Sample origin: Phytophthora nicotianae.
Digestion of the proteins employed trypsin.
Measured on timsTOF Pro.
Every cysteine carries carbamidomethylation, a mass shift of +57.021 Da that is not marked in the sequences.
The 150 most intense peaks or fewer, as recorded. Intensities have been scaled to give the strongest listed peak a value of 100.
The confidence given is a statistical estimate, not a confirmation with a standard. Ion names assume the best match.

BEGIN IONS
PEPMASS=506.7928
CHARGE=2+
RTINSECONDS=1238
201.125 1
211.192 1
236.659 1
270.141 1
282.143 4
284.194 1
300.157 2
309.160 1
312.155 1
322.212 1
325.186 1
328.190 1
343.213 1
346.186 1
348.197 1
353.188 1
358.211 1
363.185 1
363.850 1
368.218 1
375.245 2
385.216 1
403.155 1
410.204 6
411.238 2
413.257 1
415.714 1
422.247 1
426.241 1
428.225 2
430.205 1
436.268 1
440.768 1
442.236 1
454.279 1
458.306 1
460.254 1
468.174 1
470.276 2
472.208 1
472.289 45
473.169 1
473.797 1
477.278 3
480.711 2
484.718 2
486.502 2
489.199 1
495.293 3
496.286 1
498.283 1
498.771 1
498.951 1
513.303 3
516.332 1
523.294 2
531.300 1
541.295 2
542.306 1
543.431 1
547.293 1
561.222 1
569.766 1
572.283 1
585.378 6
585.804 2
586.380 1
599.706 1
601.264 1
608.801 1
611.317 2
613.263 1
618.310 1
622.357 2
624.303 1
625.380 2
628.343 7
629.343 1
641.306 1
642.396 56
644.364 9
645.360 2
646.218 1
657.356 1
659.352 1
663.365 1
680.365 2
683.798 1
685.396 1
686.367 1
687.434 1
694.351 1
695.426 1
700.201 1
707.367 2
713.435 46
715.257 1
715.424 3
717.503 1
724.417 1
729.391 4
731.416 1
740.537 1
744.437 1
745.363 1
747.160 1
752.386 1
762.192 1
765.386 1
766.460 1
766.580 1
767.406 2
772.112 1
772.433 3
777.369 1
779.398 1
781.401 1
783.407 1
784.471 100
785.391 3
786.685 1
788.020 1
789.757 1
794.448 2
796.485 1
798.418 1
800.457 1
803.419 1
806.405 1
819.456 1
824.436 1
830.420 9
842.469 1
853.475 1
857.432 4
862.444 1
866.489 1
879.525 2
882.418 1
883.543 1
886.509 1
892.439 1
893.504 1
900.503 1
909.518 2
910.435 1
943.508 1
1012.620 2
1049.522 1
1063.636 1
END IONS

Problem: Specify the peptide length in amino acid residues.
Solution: It has 10 residues.

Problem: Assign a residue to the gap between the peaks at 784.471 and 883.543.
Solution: For a gap of 99.072, the match is valine (V), with residue mass 99.068.

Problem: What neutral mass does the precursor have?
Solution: Using (m/z − 1.00728) × 2, the mass is 1011.571 Da.

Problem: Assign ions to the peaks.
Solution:
| m/z | ion |
|---|---|
| 784.471 | y8 |
| 642.396 | y6 |
| 713.435 | y7 |
| 472.289 | y4 |
| 410.204 | b5-H2O |
| 585.378 | y5 |
| 282.143 | b3-H2O |
| 513.303 | a6 |
| 300.157 | b3 |
| 541.295 | b6 |
| 523.294 | b6-H2O |
| 695.426 | y7-H2O |
| 586.380 | y5 M+1 |
| 201.125 | a2 |
| 766.460 | y8-H2O |
| 498.283 | parent-NH3^2 |
| 353.188 | b4-H2O |
| 454.279 | y4-H2O |
| 883.543 | y9 |
| 358.211 | y3-NH3 |

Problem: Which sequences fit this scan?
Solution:
- EVAAGIPLSR, 0.99

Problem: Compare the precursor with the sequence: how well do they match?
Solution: Calculated m/z 506.7929 implies an error of -0.2 ppm.

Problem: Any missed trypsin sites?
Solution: None.

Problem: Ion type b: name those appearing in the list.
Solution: b3 and b6.

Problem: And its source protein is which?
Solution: palmitoyl-protein hydrolase (L915_03242, W2HG95), residues 124 to 133 (not unique: other genes encoding it, 3).